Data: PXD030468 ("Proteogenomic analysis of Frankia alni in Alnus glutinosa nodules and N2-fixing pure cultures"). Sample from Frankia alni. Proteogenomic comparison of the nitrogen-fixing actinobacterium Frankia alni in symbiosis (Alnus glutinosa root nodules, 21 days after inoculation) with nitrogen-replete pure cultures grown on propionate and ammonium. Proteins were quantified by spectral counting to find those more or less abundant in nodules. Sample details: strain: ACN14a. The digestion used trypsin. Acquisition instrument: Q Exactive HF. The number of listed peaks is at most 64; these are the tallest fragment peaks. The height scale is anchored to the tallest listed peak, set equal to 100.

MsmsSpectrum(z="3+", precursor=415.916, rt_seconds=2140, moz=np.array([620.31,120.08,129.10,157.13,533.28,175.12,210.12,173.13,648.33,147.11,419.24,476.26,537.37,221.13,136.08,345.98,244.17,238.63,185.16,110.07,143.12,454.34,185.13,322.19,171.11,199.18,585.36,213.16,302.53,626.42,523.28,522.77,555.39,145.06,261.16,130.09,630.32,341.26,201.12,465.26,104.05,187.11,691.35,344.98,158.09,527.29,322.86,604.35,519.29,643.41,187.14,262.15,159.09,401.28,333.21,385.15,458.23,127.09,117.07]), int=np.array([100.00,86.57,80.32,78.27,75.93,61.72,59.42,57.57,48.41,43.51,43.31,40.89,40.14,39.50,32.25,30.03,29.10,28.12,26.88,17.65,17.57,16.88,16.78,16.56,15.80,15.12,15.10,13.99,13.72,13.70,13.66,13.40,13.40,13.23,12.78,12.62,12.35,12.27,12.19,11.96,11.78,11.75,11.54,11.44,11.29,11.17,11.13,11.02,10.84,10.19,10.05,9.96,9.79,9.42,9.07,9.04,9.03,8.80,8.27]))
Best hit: KLVLTASGGPFR, probability 99%
PTMs: none
Elemental formula: C57H96N16O15
Cleavages seen: 9 of 11
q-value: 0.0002
Source protein: 1-deoxy-D-xylulose 5-phosphate reductoisomerase (dxr, Q0RDR0)
Precursor neutral mass: 1244.726 Da
Residues whose order the peaks leave open: K1-V3
Annotated peaks:
175.12  y1 +R
322.19  y2 +F
419.24  y3 +P
210.12  y3(2+)
476.26  y4 +G
238.63  y4(2+)
533.28  y5 +G
620.31  y6 +S
691.35  y7 +A
341.26  b3 +KLV
454.34  b4 +L
555.39  b5 +T
626.42  b6 +A
158.09  y1-NH3
537.37  b5-H2O
117.07  int(SG-CO)
145.06  int(SG)
185.16  int(LV-CO)
213.16  int(LV)
120.08  imm. F